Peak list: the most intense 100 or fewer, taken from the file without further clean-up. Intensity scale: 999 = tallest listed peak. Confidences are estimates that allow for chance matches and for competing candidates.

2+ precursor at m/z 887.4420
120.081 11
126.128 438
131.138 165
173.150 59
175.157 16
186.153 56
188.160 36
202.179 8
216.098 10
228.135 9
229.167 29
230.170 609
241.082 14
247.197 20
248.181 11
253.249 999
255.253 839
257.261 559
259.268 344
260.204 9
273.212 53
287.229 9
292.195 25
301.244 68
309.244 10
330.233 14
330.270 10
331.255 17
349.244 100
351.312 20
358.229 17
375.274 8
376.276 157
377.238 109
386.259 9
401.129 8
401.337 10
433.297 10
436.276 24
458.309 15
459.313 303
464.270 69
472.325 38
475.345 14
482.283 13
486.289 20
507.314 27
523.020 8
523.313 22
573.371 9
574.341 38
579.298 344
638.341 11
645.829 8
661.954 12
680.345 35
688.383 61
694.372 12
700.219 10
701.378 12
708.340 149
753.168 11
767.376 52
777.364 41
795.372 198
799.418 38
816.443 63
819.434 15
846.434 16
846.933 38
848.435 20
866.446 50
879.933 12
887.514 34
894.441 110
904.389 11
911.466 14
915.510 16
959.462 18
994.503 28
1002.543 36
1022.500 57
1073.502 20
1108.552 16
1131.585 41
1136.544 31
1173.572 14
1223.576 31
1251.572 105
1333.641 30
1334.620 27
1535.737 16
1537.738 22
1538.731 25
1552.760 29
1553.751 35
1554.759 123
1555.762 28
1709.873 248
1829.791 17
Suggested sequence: [TMT6plex]-FSDESVQNDM[Oxidation]K[TMT6plex]
Confidence: near certain
Elemental formula: C69[13C]8H122N16[15N]2O27S
Theoretical neutral mass: 1772.8657 Da
Error: +2.1 ppm
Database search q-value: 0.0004
Observed mass: 1772.869 Da
Interpreted peaks: 120.081 imm F, 126.128 reporter ion, 131.138 reporter ion, 230.170 intact tag, 349.244 a1, 376.276 y1, 377.238 b1, 436.276 a2, 459.313 y2-CH4SO, 464.270 b2, 523.313 y2, 574.341 y3-CH4SO, 579.298 b3, 638.341 y3, 680.345 a4, 688.383 y4-CH4SO, 708.340 b4, 767.376 a5, 777.364 b5-H2O, 795.372 b5, 816.443 y5-CH4SO, 866.446 a6, 894.441 b6, 915.510 y6-CH4SO, 994.503 a7, 1002.543 y7-CH4SO, 1022.500 b7, 1108.552 a8, 1131.585 y8-CH4SO, 1136.544 b8, 1223.576 a9, 1251.572 b9, 1333.641 y10-CH4SO

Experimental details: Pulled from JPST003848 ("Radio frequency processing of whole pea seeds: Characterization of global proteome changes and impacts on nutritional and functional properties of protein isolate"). Species: Lathyrus oleraceus subsp. oleraceus. Recorded for this sample: material: seed protein isolate. Digestion of the proteins employed trypsin. Spectra were acquired on Q Exactive.